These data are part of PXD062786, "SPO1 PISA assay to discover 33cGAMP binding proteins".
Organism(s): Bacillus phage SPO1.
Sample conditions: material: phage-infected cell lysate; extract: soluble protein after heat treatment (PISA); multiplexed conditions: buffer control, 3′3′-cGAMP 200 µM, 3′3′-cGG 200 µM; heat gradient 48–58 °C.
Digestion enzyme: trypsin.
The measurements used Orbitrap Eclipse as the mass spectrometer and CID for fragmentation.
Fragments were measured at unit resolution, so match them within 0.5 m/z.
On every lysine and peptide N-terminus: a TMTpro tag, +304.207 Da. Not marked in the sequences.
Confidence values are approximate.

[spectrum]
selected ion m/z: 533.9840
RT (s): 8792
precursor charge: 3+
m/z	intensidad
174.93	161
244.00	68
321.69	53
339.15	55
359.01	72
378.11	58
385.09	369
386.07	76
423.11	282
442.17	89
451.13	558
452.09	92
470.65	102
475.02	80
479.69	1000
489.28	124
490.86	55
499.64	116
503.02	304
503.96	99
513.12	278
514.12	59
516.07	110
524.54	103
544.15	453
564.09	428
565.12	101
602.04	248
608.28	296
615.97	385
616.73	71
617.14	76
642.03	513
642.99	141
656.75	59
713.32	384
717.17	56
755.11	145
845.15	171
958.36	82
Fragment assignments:
- 174.93: y1
- 321.69: y5++
- 359.01: b4++
- 378.11: y6++
- 385.09: y3
- 386.07: y3 isotope
- 423.11: b5++
- 442.17: y7++
- 470.65: b6-H2O++
- 479.69: b6++
- 489.28: b2
- 499.64: y8++
- 513.12: y4
- 514.12: y4 isotope
- 544.15: b7++
- 602.04: b3
- 608.28: b8++
- 642.03: y5
- 642.99: y5 isotope
- 656.75: b9++
- 713.32: b10++
- 717.17: b4
- 755.11: y6
- 845.15: b5
- 958.36: b6
Proposed peptide: ALIDQLEQPIR, 99%
Mods: only the fixed ones
Bonds covered: 9 of 10
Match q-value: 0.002
Neutral mass: 1598.930 Da
Specificity: one end was not made by the enzyme
Residues the ladder does not order: A1-L2